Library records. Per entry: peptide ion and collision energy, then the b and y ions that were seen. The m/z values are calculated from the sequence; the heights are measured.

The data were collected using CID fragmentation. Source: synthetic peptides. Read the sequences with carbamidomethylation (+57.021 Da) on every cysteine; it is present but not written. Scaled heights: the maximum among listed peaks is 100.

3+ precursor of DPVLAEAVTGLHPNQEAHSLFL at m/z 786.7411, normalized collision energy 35
279.170 3 y2
312.155 12 b3
344.195 1 y6(2+)
392.254 1 y3
425.239 14 b4
479.286 1 y4
496.277 11 b5
529.767 1 y9(2+)
578.293 4 y10(2+)
602.322 3 b12(2+)
616.345 3 y5
625.319 10 b6
646.823 10 y11(2+)
687.382 6 y6
696.356 18 b7
703.365 7 y12(2+)
731.875 34 y13(2+)
771.899 5 b15(2+)
795.425 4 b8
816.425 3 y7
831.934 30 y15(2+)
836.420 1 b16(2+)
867.452 31 y16(2+)
871.939 2 b17(2+)
896.472 12 b9
931.973 28 y17(2+)
940.469 4 b18(2+)
944.484 9 y8
953.494 2 b10
967.492 100 y18(2+)
983.984 2 b19(2+)
1024.034 64 y19(2+)
1040.526 7 b20(2+)
1058.526 6 y9
1066.578 9 b11
1073.568 10 y20(2+)
1114.061 19 b21(2+)
1155.579 5 y10
1203.637 2 b12
1292.638 1 y11
1300.690 1 b13
1405.722 1 y12
1414.733 1 b14
1462.744 1 y13
1563.791 1 y14
1662.860 1 y15

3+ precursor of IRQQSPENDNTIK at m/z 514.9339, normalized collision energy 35
147.113 1 y1
181.126 1 y3(2+)
199.629 1 b3(2+)
238.147 1 y4(2+)
260.197 2 y2
263.658 3 b4(2+)
270.192 4 b2
295.661 1 y5(2+)
307.174 34 b5(2+)
352.682 4 y6(2+)
355.701 4 b6(2+)
361.245 2 y3
398.251 3 b3
417.204 1 y7(2+)
420.222 15 b7(2+)
465.730 100 y8(2+)
475.287 5 y4
477.244 6 b8(2+)
509.246 16 y9(2+)
526.310 16 b4
534.757 3 b9(2+)
573.275 1 y10(2+)
590.314 8 y5
591.779 4 b10(2+)
613.342 67 b5
637.305 5 y11(2+)
642.302 3 b11(2+)
698.844 4 b12(2+)
704.357 30 y6
710.394 1 b6
715.355 4 y12(2+)
833.400 8 y7
839.437 2 b7
930.453 42 y8
953.480 1 b8
1017.485 2 y9

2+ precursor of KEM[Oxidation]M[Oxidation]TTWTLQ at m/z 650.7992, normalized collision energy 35
258.145 1 b2
260.160 18 y2
327.135 1 b5(2+)
361.208 15 y3
405.180 2 b3
470.699 1 b7(2+)
521.223 5 b8(2+)
547.287 22 y4
552.216 4 b4
577.765 38 b9(2+)
653.263 1 b5
749.383 3 y6
754.311 22 b6
896.418 3 y7
940.390 48 b7
1041.438 44 b8
1043.454 4 y8
1154.522 100 b9
1172.496 3 y9

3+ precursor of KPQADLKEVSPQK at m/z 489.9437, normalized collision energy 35
147.113 1 y1
213.129 1 b4(2+)
226.155 3 b2
230.132 1 y4(2+)
275.171 1 y2
279.666 1 y5(2+)
327.184 1 b6(2+)
344.187 1 y6(2+)
354.214 1 b3
372.224 6 y3
391.232 1 b7(2+)
408.235 6 y7(2+)
425.251 1 b4
455.753 8 b8(2+)
459.256 8 y4
464.777 100 y8(2+)
505.287 3 b9(2+)
522.290 5 y9(2+)
540.278 69 b5
548.803 2 b10(2+)
558.325 11 y5
597.330 1 b11(2+)
621.838 2 y11(2+)
653.362 13 b6
661.359 8 b12(2+)
670.364 36 y12(2+)
687.367 27 y6
781.457 4 b7
815.462 1 y7
910.499 1 b8
928.546 1 y8
1009.568 1 b9
1043.573 1 y9
1096.600 1 b10
1114.610 1 y10
1193.652 1 b11

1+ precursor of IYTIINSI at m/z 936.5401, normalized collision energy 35
277.155 1 b2
333.177 3 y3
378.202 6 b3
446.261 7 y4
491.286 23 b4
559.345 11 y5
604.370 32 b5
660.393 11 y6
718.413 26 b6
805.445 100 b7
823.456 14 y7

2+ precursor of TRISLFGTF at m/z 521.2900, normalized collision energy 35
166.086 43 y1
258.156 19 b2
267.134 16 y2
324.155 31 y3
371.240 7 b3
388.227 2 b7(2+)
438.751 76 b8(2+)
458.272 10 b4
471.224 47 y4
571.356 55 b5
584.308 8 y5
671.340 4 y6
718.425 86 b6
775.446 28 b7
784.424 37 y7
876.494 100 b8

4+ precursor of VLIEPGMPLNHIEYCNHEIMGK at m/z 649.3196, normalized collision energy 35
204.134 1 y2
213.160 3 b2
224.633 1 y4(2+)
289.154 1 y5(2+)
326.244 2 b3
330.149 1 y8(3+)
335.175 1 y3
357.684 1 y6(2+)
384.504 1 y9(3+)
414.705 1 y7(2+)
427.518 1 y10(3+)
448.259 1 y4
455.286 4 b4
465.213 1 y11(3+)
552.339 1 b5
576.252 1 y9(2+)
577.301 1 y5
586.608 1 y14(3+)
601.324 1 b11(2+)
609.361 1 b6
618.959 2 y15(3+)
640.774 2 y10(2+)
657.866 1 b12(2+)
673.326 1 b17(3+)
697.316 1 y11(2+)
714.360 100 y6
716.340 1 b18(3+)
722.387 1 b13(2+)
740.401 1 b7
754.034 1 b19(3+)
765.845 1 y12(2+)
816.722 1 b21(3+)
822.867 1 y13(2+)
828.403 1 y7
837.454 1 b8
879.409 1 y14(2+)
940.955 1 b16(2+)
950.538 1 b9
988.434 1 y8
993.455 1 y16(2+)
1009.485 1 b17(2+)
1021.966 1 y17(2+)
1064.581 1 b10
1070.492 6 y18(2+)
1130.548 1 b19(2+)
1151.497 1 y9
1196.068 1 b20(2+)
1201.640 1 b11
1280.540 1 y10

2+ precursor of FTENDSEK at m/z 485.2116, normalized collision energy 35
147.113 5 y1
249.123 33 b2
276.155 2 y2
361.154 3 y6(2+)
363.187 12 y3
378.166 4 b3
411.677 9 y7(2+)
478.214 7 y4
492.209 1 b4
592.257 21 y5
607.236 8 b5
694.268 1 b6
721.300 100 y6
822.348 23 y7
823.310 13 b7

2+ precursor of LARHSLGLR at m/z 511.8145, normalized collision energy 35
175.119 32 y1
185.128 4 b2
229.658 1 y4(2+)
273.174 2 y5(2+)
283.164 1 b5(2+)
288.203 6 y2
339.706 3 b6(2+)
341.230 43 b3
341.703 43 y6(2+)
345.224 11 y3
368.217 15 b7(2+)
419.754 13 y7(2+)
424.759 24 b8(2+)
455.272 22 y8(2+)
458.309 11 y4
478.288 9 b4
545.341 33 y5
565.320 6 b5
678.405 16 b6
682.399 100 y6
735.426 21 b7
838.501 5 y7
848.510 65 b8
909.538 1 y8

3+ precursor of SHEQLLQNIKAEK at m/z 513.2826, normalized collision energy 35
147.113 3 y1
174.100 1 y3(2+)
225.098 55 b2
238.147 1 y4(2+)
276.155 3 y2
294.689 3 y5(2+)
298.145 3 b5(2+)
347.193 17 y3
351.711 6 y6(2+)
354.141 23 b3
415.740 10 y7(2+)
418.717 4 b7(2+)
472.282 22 y8(2+)
475.287 30 y4
475.738 30 b8(2+)
482.199 19 b4
528.824 12 y9(2+)
532.280 6 b9(2+)
588.372 14 y5
592.854 20 y10(2+)
595.283 61 b5
596.328 19 b10(2+)
631.846 12 b11(2+)
657.375 100 y11(2+)
696.367 49 b12(2+)
702.414 42 y6
708.367 30 b6
725.904 2 y12(2+)
830.473 28 y7
836.426 7 b7
943.557 7 y8
950.469 8 b8
1056.641 3 y9
1063.553 10 b9
1184.700 1 y10
1191.648 1 b10